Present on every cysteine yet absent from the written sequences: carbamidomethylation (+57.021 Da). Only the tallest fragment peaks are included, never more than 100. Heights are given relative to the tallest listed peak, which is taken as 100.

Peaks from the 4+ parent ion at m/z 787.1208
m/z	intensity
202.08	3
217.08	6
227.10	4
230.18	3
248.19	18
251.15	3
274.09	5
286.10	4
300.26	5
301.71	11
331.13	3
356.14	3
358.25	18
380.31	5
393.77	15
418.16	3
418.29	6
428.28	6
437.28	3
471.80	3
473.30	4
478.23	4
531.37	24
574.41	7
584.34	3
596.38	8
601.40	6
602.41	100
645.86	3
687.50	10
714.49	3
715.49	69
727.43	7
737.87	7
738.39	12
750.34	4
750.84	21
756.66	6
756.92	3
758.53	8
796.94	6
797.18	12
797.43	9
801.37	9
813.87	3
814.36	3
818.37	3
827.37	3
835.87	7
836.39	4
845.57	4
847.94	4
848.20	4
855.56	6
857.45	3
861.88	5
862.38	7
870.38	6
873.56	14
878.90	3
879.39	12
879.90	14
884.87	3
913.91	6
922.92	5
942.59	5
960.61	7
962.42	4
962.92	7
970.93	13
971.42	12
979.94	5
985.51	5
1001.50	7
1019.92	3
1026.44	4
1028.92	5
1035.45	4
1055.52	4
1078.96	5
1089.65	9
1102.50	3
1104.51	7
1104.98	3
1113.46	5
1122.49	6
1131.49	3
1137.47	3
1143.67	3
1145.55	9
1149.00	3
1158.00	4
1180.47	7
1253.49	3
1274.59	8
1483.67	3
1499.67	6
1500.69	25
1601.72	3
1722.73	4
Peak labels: internal NS 202.08 | internal SE 217.08 | internal PE 227.10 | y2-H2O 230.18 | y2 248.19 | b6(2+) 301.71 | internal SEN 331.13 | internal PEE 356.14 | b7(2+) 358.25 | y3 380.31 | b8(2+) 393.77 | internal SSEN 418.16 | b4 418.29 | b9-H2O(2+) 428.28 | b9(2+) 437.28 | b10-H2O(2+) 471.80 | b5 531.37 | a6 574.41 | y5 596.38 | b6 602.41 | b13(2+) 645.86 | a7 687.50 | b7 715.49 | y6 727.43 | y12(2+) 750.84 | y13(2+) 801.37 | y14-H3PO4(2+) 835.87 | a9 845.57 | b9-H2O 855.56 | b9 873.56 | y15-H3PO4(2+) 879.39 | y15-H3PO4(2+) 13C 879.90 | y14(2+) 884.87 | y16-H3PO4(2+) 922.92 | b10-H2O 942.59 | b10 960.61 | y17-H3PO4(2+) 979.94 | y8 985.51 | y17-H2O(2+) 1019.92 | y17(2+) 1028.92 | b11 1089.65 | y20-H3PO4(2+) 1131.49 | y9 1145.55 | y20(2+) 1180.47 | y10 1274.59 | y12-NH3 1483.67 | y12 1500.69 | y13 1601.72
Best match: R(+6)LAALALASSENSSS(ph)TPEECEEMSEK(+4)PK(+4)
Confidence in the match: 80%
Alternative assignments: R(+6)LAALALASSENSS(ph)STPEECEEMSEK(+4)PK(+4) - 10%; R(+6)LAALALASSENSSST(ph)PEECEEMSEK(+4)PK(+4) - 5%
Positional isomers that this scan does not fully resolve.
Species: Homo sapiens

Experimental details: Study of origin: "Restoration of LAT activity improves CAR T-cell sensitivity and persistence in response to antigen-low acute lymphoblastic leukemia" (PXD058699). The sample material stems from Homo sapiens. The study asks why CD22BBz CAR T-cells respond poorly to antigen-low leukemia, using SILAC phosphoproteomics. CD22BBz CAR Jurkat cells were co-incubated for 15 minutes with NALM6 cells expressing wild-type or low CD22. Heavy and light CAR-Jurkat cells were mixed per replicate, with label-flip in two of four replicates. Sample details: strain: Jurkat (CD22BBz CAR clone) co-incubated with NALM6; material: cells; time: 15 min co-incubation; extract: phosphopeptides (TiO2 and Fe-NTA enrichment); fraction: high pH fraction 5. The enzyme used for digestion was trypsin. Instrument and fragmentation method: Q Exactive HF-X, HCD.